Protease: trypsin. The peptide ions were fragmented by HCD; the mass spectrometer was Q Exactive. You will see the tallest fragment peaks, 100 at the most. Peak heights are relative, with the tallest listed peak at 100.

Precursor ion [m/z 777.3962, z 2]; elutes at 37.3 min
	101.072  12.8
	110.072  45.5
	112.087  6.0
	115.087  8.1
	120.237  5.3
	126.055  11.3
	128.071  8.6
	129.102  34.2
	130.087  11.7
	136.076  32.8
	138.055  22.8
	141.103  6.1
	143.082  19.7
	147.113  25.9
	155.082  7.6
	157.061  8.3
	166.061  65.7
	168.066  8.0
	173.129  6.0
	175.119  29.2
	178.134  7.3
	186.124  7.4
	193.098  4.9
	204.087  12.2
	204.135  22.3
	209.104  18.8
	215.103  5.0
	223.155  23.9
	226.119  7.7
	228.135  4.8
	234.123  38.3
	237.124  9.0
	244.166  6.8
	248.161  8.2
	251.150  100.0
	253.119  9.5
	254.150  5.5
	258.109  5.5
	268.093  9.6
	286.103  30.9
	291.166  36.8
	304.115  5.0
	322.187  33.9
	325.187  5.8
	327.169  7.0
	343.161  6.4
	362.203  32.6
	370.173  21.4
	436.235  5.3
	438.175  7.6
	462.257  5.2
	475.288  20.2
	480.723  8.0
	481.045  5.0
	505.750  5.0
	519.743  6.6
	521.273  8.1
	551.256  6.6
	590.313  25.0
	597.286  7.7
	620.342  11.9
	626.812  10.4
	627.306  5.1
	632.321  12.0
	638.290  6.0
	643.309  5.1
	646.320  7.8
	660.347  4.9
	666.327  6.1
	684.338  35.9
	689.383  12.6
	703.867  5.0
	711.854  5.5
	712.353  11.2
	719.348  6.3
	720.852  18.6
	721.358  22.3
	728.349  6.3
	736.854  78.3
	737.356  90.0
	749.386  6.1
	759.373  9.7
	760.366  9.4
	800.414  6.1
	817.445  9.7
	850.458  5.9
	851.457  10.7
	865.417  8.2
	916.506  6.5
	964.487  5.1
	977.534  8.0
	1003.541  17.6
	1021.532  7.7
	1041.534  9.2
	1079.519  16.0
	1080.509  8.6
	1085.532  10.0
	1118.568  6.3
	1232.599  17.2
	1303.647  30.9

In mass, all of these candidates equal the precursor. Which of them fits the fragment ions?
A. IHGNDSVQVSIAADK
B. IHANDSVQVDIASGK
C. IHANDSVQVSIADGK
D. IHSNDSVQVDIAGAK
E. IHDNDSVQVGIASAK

Answer: B

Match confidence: 99%
Peak annotations: {"y1": 147.113, "y2": 204.135, "y3": 291.166, "y4": 362.203, "y5": 475.288, "y6": 590.313, "y7": 689.383, "y8": 817.445, "y9": 916.506, "y10": 1003.541, "y11": 1118.568, "y13": 1303.647, "y14(2+)": 720.852, "b2": 251.150, "b3": 322.187, "b4": 436.235, "b5": 551.256, "b6": 638.290, "b7": 737.356, "b8": 865.417, "b9": 964.487, "b10": 1079.519, "b12(2+)": 632.321, "y1-18": 129.102, "y1-17": 130.087, "y2-18": 186.124, "y8-17": 800.414, "y14-18(2+)": 711.854, "b7-18": 719.348, "a2": 223.155, "internal HA": 209.104, "internal VD": 215.103, "internal VQ": 228.135, "internal QVD": 343.161, "internal HAND": 438.175, "Imm-Q": 101.072, "Imm-H": 110.072, "y14(2+) 13C": 721.358}